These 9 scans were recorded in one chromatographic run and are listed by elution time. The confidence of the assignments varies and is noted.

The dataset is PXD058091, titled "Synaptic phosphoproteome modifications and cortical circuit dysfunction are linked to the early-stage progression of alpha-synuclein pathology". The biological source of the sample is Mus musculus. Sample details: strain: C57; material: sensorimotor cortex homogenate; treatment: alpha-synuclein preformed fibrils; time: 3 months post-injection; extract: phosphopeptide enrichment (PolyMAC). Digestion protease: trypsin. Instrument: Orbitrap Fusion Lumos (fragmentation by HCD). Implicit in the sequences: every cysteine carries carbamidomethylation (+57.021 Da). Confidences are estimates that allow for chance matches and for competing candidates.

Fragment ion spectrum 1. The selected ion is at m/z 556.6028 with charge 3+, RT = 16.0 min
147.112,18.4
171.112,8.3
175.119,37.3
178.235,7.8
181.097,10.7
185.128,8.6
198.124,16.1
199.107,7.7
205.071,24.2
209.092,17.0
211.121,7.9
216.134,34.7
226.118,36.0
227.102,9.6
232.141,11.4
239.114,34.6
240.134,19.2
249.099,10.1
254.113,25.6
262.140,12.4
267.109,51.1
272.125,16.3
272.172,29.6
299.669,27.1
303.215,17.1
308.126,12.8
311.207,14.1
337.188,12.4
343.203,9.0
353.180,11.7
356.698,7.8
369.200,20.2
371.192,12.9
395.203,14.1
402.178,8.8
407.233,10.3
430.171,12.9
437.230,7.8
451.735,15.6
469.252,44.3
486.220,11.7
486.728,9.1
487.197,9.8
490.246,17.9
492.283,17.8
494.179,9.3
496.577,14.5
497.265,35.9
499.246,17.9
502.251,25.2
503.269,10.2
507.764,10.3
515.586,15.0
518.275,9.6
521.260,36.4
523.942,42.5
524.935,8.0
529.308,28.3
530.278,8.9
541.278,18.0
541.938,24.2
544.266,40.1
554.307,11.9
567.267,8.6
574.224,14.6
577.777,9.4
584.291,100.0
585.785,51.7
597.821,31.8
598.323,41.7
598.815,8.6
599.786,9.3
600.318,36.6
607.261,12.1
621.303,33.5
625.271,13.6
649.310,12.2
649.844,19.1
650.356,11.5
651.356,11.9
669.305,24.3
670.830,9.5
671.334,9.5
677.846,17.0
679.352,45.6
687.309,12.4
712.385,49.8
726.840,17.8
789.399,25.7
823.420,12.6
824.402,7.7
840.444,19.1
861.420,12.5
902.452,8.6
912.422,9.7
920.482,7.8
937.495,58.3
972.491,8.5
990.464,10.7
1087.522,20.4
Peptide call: SKLAT[Phospho]PEDKQDIDK
Certainty: almost certain
Also possible: nothing close
Calculated monoisotopic mass: 1666.7815 Da
Mass error: +3.0 ppm
Backbone bonds with an ion: 7 of 13
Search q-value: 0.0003
Measured neutral mass: 1666.787 Da
Fragment ions: [(147.112, "y1"), (198.124, "b2-18"), (199.107, "b2-17"), (216.134, "b2"), (262.140, "y2"), (311.207, "b3-18"), (486.728, "y8-18(2+)"), (490.246, "y4"), (523.942, "precursor-98(3+)"), (544.266, "y9(2+)"), (585.785, "y10-98(2+)"), (621.303, "y11-98(2+)"), (677.846, "y12-98(2+)"), (726.840, "y12(2+)"), (824.402, "b8-98"), (861.420, "y7"), (990.464, "y8"), (1087.522, "y9")]

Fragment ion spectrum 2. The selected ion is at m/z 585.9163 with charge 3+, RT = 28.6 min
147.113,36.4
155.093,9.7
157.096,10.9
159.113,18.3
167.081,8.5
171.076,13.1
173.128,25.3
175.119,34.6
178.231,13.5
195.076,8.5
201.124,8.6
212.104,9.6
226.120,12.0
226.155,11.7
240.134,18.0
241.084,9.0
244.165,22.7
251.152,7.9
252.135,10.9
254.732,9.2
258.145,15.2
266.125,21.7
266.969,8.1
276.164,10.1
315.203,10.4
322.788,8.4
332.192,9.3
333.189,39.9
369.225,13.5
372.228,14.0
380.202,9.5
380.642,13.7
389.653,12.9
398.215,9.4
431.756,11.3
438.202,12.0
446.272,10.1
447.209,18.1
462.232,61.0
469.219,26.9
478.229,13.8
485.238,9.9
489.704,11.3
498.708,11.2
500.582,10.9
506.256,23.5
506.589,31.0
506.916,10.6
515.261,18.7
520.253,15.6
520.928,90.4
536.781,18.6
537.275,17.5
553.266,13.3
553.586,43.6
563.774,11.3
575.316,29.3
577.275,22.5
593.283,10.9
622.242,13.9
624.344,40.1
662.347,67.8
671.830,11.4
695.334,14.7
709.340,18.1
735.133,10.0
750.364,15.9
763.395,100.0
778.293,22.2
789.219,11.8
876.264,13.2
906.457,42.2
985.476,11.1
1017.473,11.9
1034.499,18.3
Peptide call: S[Phospho]RTAS[Phospho]GSSVTSLEGTR
Certainty: less likely
Also possible: SRT[Phospho]AS[Phospho]GSSVTSLEGTR (less likely); S[Phospho]RTASGS[Phospho]SVTSLEGTR (less likely); S[Phospho]RTASGSS[Phospho]VTSLEGTR (less likely)
The doubt is over which residue is modified.
Measured neutral mass: 1754.727 Da
Fragment ions, assuming the first: [(175.119, "y1"), (276.164, "y2"), (333.189, "y3"), (398.215, "b4-98"), (462.232, "y4"), (498.708, "b10-98(2+)"), (575.316, "y5"), (662.347, "y6"), (763.395, "y7"), (876.264, "b8-18")]

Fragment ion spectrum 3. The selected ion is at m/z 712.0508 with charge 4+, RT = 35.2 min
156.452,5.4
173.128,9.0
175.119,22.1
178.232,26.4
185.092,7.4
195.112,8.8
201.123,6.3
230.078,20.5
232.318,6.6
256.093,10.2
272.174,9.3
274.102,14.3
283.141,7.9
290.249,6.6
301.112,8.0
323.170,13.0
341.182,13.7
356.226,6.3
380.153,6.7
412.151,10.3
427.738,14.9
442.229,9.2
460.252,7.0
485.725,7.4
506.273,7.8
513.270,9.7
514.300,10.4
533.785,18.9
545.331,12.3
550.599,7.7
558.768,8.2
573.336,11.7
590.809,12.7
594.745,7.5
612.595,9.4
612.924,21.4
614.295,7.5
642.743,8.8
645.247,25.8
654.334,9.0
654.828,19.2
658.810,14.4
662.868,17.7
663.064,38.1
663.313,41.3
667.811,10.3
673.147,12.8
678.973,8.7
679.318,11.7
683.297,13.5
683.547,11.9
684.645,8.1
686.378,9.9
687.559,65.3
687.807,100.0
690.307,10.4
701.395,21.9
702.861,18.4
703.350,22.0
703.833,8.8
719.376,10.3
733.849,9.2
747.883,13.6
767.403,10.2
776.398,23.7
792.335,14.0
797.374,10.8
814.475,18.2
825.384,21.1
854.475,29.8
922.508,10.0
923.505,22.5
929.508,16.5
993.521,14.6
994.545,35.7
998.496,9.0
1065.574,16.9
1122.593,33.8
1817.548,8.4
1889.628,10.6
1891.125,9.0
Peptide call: RTGESARS[Phospho]EDDAAS[Phospho]GEHDIQIEGVR
Certainty: less likely
Also possible: RT[Phospho]GESARSEDDAAS[Phospho]GEHDIQIEGVR (less likely); RTGES[Phospho]ARSEDDAAS[Phospho]GEHDIQIEGVR (less likely)
The doubt is over which residue is modified.
Measured neutral mass: 2844.174 Da
Fragment ions, assuming the first: [(175.119, "y1"), (460.252, "y4"), (533.785, "y9(2+)"), (573.336, "y5"), (642.743, "b11(2+)"), (687.559, "precursor-98(4+)"), (687.807, "precursor-98(4+) iso1"), (701.395, "y6"), (814.475, "y7"), (929.508, "y8")]

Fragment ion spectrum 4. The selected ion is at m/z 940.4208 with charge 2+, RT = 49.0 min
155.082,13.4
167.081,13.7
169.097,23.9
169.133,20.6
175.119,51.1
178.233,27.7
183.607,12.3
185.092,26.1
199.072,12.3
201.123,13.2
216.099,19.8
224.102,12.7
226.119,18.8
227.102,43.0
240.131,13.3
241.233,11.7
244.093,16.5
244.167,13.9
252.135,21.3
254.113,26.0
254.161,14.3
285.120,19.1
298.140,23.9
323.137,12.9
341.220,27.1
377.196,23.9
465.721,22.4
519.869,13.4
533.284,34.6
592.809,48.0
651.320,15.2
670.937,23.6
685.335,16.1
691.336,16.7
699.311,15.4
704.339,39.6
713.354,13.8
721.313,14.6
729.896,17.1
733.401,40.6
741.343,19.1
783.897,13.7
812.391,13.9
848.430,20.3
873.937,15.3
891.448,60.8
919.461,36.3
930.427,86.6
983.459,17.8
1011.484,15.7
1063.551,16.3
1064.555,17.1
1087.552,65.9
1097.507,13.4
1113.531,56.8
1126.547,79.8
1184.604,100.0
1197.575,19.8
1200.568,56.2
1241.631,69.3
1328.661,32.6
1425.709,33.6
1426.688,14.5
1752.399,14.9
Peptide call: ASDT[Phospho]PSGPPAADTVGVAMR
Certainty: highly likely
Also possible: AS[Phospho]DTPSGPPAADTVGVAMR (less likely)
The doubt is over which residue is modified.
Calculated monoisotopic mass: 1878.8183 Da
Mass error: +4.7 ppm
Backbone bonds with an ion: 11 of 18
Measured neutral mass: 1878.827 Da
Fragment ions, assuming the first: [(175.119, "y1"), (252.135, "int(GPP)"), (377.196, "y3"), (533.284, "y5"), (592.809, "y12(2+)"), (713.354, "y15(2+)"), (733.401, "y7"), (812.391, "y17-98(2+)"), (848.430, "y8"), (919.461, "y9"), (1087.552, "y11"), (1184.604, "y12"), (1241.631, "y13"), (1328.661, "y14"), (1425.709, "y15")]

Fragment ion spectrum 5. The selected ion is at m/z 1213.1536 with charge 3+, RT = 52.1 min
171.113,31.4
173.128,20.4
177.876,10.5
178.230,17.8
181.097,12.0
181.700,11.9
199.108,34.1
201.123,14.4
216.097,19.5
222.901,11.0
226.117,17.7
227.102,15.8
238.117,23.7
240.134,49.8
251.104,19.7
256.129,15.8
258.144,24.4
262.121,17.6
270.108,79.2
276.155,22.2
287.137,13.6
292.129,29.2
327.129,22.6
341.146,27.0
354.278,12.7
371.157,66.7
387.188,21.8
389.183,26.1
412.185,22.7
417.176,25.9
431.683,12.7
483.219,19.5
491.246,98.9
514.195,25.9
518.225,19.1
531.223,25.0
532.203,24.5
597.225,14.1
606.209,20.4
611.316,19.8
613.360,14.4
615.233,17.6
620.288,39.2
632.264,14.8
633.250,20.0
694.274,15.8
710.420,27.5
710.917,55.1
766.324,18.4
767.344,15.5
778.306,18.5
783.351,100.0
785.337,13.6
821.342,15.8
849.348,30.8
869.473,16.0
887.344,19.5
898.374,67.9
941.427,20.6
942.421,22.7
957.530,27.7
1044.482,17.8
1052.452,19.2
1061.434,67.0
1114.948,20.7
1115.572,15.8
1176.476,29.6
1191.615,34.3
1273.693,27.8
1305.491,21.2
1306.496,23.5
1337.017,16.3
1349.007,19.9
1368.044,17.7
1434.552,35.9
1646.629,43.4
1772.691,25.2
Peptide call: TPGDFNYAYQKPENAAGS[Phospho]PDEEDYDYESQEK
Certainty: highly likely
Also possible: nothing close
Calculated monoisotopic mass: 3636.4366 Da
Mass error: +0.7 ppm
Backbone bonds with an ion: 14 of 30
Measured neutral mass: 3636.439 Da
Fragment ions: [(171.113, "a2"), (181.097, "b2-18"), (199.108, "b2"), (216.097, "int(SQ)"), (227.102, "int(PE)"), (238.117, "b3-18"), (256.129, "b3"), (258.144, "y2-18"), (270.108, "int(PGD)"), (276.155, "y2"), (292.129, "int(YQ)"), (341.146, "int(PEN)"), (371.157, "b4"), (387.188, "y3-17"), (412.185, "int(PENA)"), (417.176, "int(PGDF)"), (483.219, "int(PENAA)"), (491.246, "y4"), (518.225, "b5"), (531.223, "y8(2+)"), (615.233, "b6-17"), (620.288, "y5"), (632.264, "b6"), (766.324, "y6-17"), (778.306, "b7-17"), (783.351, "y6"), (849.348, "b8-17"), (898.374, "y7"), (1061.434, "y8"), (1176.476, "y9"), (1434.552, "y11"), (1646.629, "y13"), (1772.691, "y15-98")]

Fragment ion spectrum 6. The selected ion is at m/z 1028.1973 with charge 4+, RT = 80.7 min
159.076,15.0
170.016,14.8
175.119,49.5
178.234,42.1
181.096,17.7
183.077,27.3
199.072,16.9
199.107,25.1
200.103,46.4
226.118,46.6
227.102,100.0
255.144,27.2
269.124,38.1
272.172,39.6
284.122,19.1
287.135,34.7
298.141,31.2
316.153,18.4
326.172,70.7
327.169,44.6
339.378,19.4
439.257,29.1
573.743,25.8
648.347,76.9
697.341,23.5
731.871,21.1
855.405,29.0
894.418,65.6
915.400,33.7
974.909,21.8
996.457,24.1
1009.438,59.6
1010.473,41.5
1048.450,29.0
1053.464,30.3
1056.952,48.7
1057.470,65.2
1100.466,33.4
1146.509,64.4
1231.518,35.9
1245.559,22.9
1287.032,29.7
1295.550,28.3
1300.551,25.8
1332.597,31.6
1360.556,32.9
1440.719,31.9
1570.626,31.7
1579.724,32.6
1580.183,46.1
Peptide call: AQSASVES[Phospho]IPEVLEECTSPADHSDSASVHDMDYVNPR
Certainty: about even
Also possible: AQSAS[Phospho]VESIPEVLEECTSPADHSDSASVHDMDYVNPR (less likely); AQSASVESIPEVLEECTS[Phospho]PADHSDSASVHDMDYVNPR (less likely); AQSASVESIPEVLEECT[Phospho]SPADHSDSASVHDMDYVNPR (less likely)
The doubt is over which residue is modified.
Measured neutral mass: 4108.760 Da
Fragment ions, assuming the first: [(159.076, "int(SA)"), (175.119, "y1"), (183.077, "b2-17"), (199.107, "int(PE-28)"), (200.103, "b2"), (227.102, "int(PE)"), (255.144, "y2-17"), (269.124, "b3-18"), (272.172, "y2"), (284.122, "int(PAD)"), (287.135, "b3"), (326.172, "int(PEV)"), (439.257, "int(IPEV)"), (573.743, "y9(2+)"), (648.347, "y5"), (697.341, "int(PEVLEE)"), (855.405, "b9-98"), (894.418, "y7"), (915.400, "y16(2+)"), (1009.438, "y8"), (1048.450, "y19-17(2+)"), (1056.952, "y19(2+)"), (1100.466, "y20(2+)"), (1146.509, "y9"), (1245.559, "y10"), (1287.032, "y23-17(2+)"), (1295.550, "y23(2+)"), (1332.597, "y11")]

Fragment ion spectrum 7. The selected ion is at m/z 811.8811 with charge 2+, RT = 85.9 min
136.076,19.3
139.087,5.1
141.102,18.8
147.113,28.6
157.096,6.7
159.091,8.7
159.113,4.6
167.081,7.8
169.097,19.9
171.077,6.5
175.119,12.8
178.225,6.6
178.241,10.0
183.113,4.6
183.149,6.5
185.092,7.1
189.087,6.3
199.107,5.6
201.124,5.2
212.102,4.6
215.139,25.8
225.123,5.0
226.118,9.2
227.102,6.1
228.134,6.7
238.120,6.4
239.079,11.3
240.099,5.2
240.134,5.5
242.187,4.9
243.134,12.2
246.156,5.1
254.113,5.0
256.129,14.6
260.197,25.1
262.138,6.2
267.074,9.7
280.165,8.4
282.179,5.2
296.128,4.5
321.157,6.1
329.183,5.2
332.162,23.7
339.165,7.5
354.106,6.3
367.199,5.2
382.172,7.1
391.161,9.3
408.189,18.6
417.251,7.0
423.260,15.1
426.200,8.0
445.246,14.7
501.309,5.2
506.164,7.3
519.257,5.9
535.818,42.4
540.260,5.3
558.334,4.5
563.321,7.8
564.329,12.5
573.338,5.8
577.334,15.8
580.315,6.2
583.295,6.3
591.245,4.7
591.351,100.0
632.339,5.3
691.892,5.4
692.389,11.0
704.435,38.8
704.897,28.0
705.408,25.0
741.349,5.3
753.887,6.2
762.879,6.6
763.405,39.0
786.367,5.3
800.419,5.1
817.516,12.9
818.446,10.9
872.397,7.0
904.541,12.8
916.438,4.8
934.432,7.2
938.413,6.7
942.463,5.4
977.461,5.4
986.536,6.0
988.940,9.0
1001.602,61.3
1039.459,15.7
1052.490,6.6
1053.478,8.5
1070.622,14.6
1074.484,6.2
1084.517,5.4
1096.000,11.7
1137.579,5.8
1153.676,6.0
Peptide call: S[Phospho]VSTS[Phospho]PSILPAYLK
Certainty: highly likely
Also possible: nothing close
Calculated monoisotopic mass: 1621.7406 Da
Mass error: +4.4 ppm
Backbone bonds with an ion: 10 of 13
Measured neutral mass: 1621.748 Da
Fragment ions: [(136.076, "immonium Y"), (147.113, "y1"), (169.097, "b2-98"), (239.079, "a2"), (242.187, "y2-18"), (256.129, "b3-98"), (260.197, "y2"), (267.074, "b2"), (282.179, "int(LPA)"), (332.162, "int(PAY)"), (354.106, "b3"), (423.260, "y3"), (445.246, "int(LPAY)"), (501.309, "y9(2+)"), (535.818, "y10-98(2+)"), (591.351, "y5"), (704.435, "y6"), (817.516, "y7"), (904.541, "y8"), (934.432, "b9-98"), (1001.602, "y9"), (1070.622, "y10-98")]

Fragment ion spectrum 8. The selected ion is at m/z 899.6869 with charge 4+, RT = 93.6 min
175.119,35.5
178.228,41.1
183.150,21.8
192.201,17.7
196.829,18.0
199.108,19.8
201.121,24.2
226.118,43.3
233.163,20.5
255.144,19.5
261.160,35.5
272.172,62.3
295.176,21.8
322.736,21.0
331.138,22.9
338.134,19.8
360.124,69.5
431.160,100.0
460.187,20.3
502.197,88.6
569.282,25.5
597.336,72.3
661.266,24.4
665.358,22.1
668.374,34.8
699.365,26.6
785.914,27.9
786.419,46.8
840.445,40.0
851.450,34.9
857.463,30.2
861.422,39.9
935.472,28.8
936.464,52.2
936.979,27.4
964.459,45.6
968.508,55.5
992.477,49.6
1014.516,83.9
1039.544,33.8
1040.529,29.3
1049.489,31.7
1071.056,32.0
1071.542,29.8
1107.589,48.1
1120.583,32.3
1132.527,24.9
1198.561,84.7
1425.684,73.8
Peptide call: [Acetyl]-MEGAAVSAAGDGPAVETGLPGS[Phospho]PLEAVAGATAAPVEPR
Certainty: about even
Also possible: [Acetyl]-MEGAAVS[Phospho]AAGDGPAVETGLPGSPLEAVAGATAAPVEPR (less likely)
The doubt is over which residue is modified.
Measured neutral mass: 3594.718 Da
Fragment ions, assuming the first: [(175.119, "y1"), (226.118, "int(GPA)"), (255.144, "y2-17"), (272.172, "y2"), (360.124, "b3"), (431.160, "b4"), (502.197, "b5"), (597.336, "y5"), (668.374, "y6"), (840.445, "y8"), (935.472, "y19(2+)"), (968.508, "y10"), (1039.544, "y11")]

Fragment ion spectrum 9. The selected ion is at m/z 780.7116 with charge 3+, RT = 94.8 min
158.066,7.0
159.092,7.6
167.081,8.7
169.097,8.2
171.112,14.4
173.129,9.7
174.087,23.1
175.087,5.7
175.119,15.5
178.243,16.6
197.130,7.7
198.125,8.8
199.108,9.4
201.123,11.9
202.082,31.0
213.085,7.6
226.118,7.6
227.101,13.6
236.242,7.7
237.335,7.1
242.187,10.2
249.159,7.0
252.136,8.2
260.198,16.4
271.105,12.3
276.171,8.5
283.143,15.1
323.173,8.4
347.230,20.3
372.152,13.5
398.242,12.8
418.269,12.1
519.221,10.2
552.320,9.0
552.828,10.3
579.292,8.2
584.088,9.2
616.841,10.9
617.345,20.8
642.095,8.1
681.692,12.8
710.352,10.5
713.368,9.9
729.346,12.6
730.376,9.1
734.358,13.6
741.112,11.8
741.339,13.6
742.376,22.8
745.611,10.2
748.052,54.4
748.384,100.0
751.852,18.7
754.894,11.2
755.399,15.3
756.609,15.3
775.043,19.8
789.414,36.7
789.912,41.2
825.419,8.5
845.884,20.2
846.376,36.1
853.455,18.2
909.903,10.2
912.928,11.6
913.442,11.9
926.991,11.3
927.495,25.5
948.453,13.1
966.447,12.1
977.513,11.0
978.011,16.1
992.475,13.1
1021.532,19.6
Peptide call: NSSTFKS[Phospho]FEERVETTVASLK
Certainty: highly likely
Also possible: nothing close
Calculated monoisotopic mass: 2339.1046 Da
Mass error: +3.6 ppm
Backbone bonds with an ion: 7 of 19
Measured neutral mass: 2339.113 Da
Fragment ions: [(174.087, "a2"), (201.123, "y4-17(2+)"), (202.082, "b2"), (242.187, "y2-18"), (260.198, "y2"), (271.105, "b3-18"), (347.230, "y3"), (372.152, "b4-18"), (418.269, "y4"), (519.221, "b5-18"), (552.320, "y10(2+)"), (616.841, "y11(2+)"), (734.358, "b7-98"), (748.052, "precursor-98(3+)"), (748.384, "precursor-98(3+) iso1"), (754.894, "y13(2+)"), (755.399, "y13(2+) iso1"), (775.043, "precursor-17(3+)"), (789.414, "y14-98(2+)"), (789.912, "y14-98(2+) iso1"), (853.455, "y15-98(2+)"), (912.928, "b16-98(2+)"), (926.991, "y16-98(2+)"), (948.453, "b17-98(2+)"), (977.513, "y17-98(2+)"), (978.011, "y17-98(2+) iso1")]